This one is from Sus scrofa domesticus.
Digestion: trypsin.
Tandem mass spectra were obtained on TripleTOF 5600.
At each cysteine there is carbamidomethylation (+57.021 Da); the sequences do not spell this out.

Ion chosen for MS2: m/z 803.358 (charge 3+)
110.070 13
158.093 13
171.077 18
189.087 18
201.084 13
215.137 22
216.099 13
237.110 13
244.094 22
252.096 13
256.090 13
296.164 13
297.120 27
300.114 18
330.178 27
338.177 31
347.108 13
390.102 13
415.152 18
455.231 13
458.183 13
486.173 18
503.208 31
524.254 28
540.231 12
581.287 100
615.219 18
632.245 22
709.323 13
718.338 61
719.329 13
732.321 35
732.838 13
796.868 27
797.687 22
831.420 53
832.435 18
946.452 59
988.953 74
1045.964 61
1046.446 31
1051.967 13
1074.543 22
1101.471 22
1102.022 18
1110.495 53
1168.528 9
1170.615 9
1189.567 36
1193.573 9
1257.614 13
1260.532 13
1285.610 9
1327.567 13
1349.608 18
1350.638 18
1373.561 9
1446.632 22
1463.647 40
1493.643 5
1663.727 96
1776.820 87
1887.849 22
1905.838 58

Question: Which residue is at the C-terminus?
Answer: R, arginine.

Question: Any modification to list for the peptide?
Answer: No, none.

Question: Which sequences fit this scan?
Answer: STENAELAENCDKDLHGWYR
Reliability: 99%

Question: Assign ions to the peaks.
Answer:
Imm-H: 110.070
y1-NH3: 158.093
b2-H2O: 171.077
b2: 189.087
AE internal: 201.084
EN-CO internal: 216.099
EN internal: 244.094
b3-H2O: 300.114
y2: 338.177
b4-NH3: 415.152
b5: 503.208
y3: 524.254
y4: 581.287
b6-NH3: 615.219
b6: 632.245
y5: 718.338
y11 2+: 732.321
p-NH3 3+: 797.687
y6: 831.420
y7: 946.452
y16 2+: 988.953
y17 2+: 1045.964
y8: 1074.543
y18-H2O 2+: 1101.471
y18 2+: 1110.495
y9: 1189.567
y10: 1349.608
y11-NH3: 1446.632
y11: 1463.647
y13: 1663.727
y14: 1776.820
y15-H2O: 1887.849
y15: 1905.838

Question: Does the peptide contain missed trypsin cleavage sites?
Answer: Count: 1. Location: after K13.

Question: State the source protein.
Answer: Glycoprotein 2 (GP2, A0A8D1DW76), residues 69 to 88; the same sequence is also encoded elsewhere (other genes: 2).